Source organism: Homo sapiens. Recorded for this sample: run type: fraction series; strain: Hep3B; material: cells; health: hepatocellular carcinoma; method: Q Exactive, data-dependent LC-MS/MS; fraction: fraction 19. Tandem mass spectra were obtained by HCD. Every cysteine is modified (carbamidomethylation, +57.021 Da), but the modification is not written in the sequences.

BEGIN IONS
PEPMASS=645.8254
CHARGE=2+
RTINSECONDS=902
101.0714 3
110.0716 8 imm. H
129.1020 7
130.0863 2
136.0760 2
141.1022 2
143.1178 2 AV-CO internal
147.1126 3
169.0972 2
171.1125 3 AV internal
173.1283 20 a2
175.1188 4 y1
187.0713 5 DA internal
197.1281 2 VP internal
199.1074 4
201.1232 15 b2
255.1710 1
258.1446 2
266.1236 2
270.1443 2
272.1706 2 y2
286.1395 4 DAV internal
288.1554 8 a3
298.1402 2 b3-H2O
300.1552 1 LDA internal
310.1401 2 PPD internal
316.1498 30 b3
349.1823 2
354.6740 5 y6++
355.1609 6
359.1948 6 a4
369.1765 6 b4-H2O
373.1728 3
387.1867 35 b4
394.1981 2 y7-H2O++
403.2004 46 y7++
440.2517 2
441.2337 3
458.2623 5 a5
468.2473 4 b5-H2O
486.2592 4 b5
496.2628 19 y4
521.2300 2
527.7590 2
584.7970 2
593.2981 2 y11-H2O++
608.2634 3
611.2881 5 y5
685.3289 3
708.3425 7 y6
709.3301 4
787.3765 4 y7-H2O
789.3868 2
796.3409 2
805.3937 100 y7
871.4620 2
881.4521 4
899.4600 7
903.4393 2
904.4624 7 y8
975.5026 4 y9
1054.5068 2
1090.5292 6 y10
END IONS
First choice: SLDAVPPDHSPR
Probability correct: 99%
PTMs: none; Elemental formula: C55H87N17O19; Calculated mass: 1289.6364 Da; Cleavages seen: 9 of 11; Protein match: Rhotekin (RTKN, Q9BST9); Protein positions: 520-531; Species: Homo sapiens; Measured neutral mass: 1289.636 Da; Order not fixed by the main ion series: S1-L2, H9-S10